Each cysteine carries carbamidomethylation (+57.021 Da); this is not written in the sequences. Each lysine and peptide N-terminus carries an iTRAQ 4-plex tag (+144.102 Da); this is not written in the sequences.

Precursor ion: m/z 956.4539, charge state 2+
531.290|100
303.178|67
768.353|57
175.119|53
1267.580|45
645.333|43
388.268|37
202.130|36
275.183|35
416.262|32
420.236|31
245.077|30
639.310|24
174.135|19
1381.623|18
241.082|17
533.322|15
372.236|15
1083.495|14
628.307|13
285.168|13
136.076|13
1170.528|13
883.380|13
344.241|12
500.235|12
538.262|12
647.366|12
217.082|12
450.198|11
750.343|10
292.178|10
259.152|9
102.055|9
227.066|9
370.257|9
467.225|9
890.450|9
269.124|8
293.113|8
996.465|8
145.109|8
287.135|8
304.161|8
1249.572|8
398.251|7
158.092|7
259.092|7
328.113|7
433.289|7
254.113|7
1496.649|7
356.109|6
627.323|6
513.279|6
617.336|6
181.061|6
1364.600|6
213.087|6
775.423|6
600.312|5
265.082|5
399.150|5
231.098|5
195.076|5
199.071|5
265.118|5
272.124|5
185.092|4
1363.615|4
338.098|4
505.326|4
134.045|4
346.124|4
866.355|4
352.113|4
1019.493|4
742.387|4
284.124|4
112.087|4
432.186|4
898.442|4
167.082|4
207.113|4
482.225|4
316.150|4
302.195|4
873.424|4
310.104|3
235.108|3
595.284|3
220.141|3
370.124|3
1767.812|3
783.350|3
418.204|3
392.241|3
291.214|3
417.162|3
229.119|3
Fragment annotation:
| m/z | ion |
|---|---|
| 175.119 | y1 +R |
| 304.161 | y2 +E |
| 467.225 | y3 +Y |
| 538.262 | y4 +A |
| 639.310 | y5 +T |
| 768.353 | y6 +E |
| 883.380 | y7 +D |
| 996.465 | y8 +L |
| 1083.495 | y9 +S |
| 1170.528 | y10 +S |
| 1267.580 | y11 +P |
| 1381.623 | y12 +N |
| 1496.649 | y13 +D |
| 202.130 | b1 +G |
| 303.178 | b2 +T |
| 416.262 | b3 +L |
| 531.290 | b4 +D |
| 645.333 | b5 +N |
| 742.387 | b6 +P |
| 158.092 | y1-NH3 |
| 287.135 | y2-NH3 |
| 450.198 | y3-NH3 |
| 750.343 | y6-H2O |
| 866.355 | y7-NH3 |
| 1249.572 | y11-H2O |
| 1363.615 | y12-H2O |
| 1364.600 | y12-NH3 |
| 285.168 | b2-H2O |
| 398.251 | b3-H2O |
| 513.279 | b4-H2O |
| 627.323 | b5-H2O |
| 628.307 | b5-NH3 |
| 898.442 | b8-H2O |
| 174.135 | a1 |
| 275.183 | a2 |
| 388.268 | a3 |
| 617.336 | a5 |
| 167.082 | PS-H2O internal |
| 185.092 | PS internal |
| 207.113 | AY-CO internal |
| 213.087 | ET-H2O internal |
| 217.082 | DE-CO internal |
| 227.066 | DE-H2O internal |
| 229.119 | LD internal |
| 231.098 | ET internal |
| 235.108 | AY internal |
| 245.077 | DE internal |
| 254.113 | PSS-H2O internal |
| 265.118 | YE-CO internal |
| 272.124 | PSS internal |
| 293.113 | YE internal |
| 316.150 | SLD internal |
| 328.113 | DET-H2O internal |
| 346.124 | DET internal |
| 417.162 | DETA internal |
| 500.235 | PSSLD internal |
| 102.055 | E immonium |
| 112.087 | R-NH3 immonium |
| 136.076 | Y immonium |
| 145.109 | cleaved tag |
Proposed sequence: GTLDNPSSLDETAYER, probability 0.99
Modified residues: only the fixed ones | Molecular formula: C77[13C]3H126N21[15N]O32 | Monoisotopic mass: 1910.8979 Da | Precursor error: -2.5 ppm | Explained intensity: 78% | Peptide ends: one end was not made by the enzyme

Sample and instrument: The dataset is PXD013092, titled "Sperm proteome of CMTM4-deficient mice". Organism: Mus musculus. Pooled sperm proteins reduced with DTT, alkylated with iodoacetamide, trypsin digested overnight, iTRAQ labelled; analysed on a Q Exactive. Sample details: material: sperm; itraq mix: Cmtm4 knockout and wild type. Proteolysis: trypsin. MS/MS acquired on Q Exactive.